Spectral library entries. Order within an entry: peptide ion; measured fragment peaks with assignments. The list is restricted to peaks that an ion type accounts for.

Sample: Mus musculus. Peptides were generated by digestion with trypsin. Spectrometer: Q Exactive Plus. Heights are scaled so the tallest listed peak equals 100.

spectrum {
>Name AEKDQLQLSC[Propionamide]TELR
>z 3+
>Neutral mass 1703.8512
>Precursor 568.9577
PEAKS
> m=173.092 i=21 <a2>
> m=173.128 i=9 <LS-28 internal>
> m=175.119 i=39 <y1>
> m=201.087 i=17 <b2>
> m=201.122 i=9 <LS internal>
> m=242.149 i=8 <QL internal>
> m=244.092 i=12 <DQ internal>
> m=288.202 i=26 <y2>
> m=329.181 i=17 <b3>
> m=357.174 i=8 <DQL internal>
> m=417.242 i=8 <y3>
> m=518.292 i=38 <y4>
> m=572.261 i=19 <b5>
> m=685.352 i=21 <b6>
> m=692.338 i=52 <y5>
> m=779.369 i=100 <y6>
> m=813.407 i=17 <b7>
> m=892.453 i=66 <y7>
> m=1003.487 i=8 <y8-17>
> m=1020.508 i=12 <y8>
}
Confidence: highly likely, 90%